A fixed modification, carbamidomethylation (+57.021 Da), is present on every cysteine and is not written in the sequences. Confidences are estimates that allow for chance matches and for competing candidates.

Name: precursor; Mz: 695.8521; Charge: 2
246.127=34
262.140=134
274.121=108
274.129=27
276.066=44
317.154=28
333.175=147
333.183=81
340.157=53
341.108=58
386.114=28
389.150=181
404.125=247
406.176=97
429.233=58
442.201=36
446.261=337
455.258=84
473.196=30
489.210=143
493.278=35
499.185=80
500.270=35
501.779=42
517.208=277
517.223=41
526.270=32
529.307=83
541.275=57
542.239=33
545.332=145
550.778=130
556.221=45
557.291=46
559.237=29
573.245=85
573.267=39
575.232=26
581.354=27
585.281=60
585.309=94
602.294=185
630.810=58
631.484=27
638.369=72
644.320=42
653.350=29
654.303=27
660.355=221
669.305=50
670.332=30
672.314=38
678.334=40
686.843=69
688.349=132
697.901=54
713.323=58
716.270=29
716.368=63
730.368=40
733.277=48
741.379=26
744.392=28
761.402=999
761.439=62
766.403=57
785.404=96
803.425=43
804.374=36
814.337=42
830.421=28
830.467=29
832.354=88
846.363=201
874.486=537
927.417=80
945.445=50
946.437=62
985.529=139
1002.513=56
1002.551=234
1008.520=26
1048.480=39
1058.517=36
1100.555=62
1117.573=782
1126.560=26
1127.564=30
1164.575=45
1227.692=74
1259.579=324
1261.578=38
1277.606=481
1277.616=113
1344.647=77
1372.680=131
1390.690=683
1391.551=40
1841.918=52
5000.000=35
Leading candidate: LCDQLTDVIADK (prob. 99%)
Mods: only the fixed ones; Calculated mass: 1389.6810 Da; Explained intensity: 65%; Cleavages seen: 10 of 11; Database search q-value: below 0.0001; Measured neutral mass: 1389.690 Da; Residues whose order the peaks leave open: D11-K12
Annotated peaks:
y7 761.402
y10 1117.573
precursor 1390.690
y8 874.486
y11 1277.606
y4 446.261
y11-H2O 1259.579
b4 517.208
internal CDQ 404.125
y9 1002.551
y6 660.355
b7 846.363
b3 389.150
y3 333.175
y5 545.332
a4 489.210
y9-NH3 985.529
y2 262.140
y10-NH3 2+ 550.778
b2 274.121
b8-H2O 927.417
precursor-H2O 2+ 686.843
y10-NH3 1100.555
y4-NH3 429.233
b6-H2O 713.323
b8 945.445
internal CD 276.066
y9 2+ 501.779
b9 1058.517
a2 246.127

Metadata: The sample was prepared from Adineta vaga. Conditions of this sample: material: whole animal soluble protein extract. Protease: trypsin. Spectra were acquired on timsTOF Pro.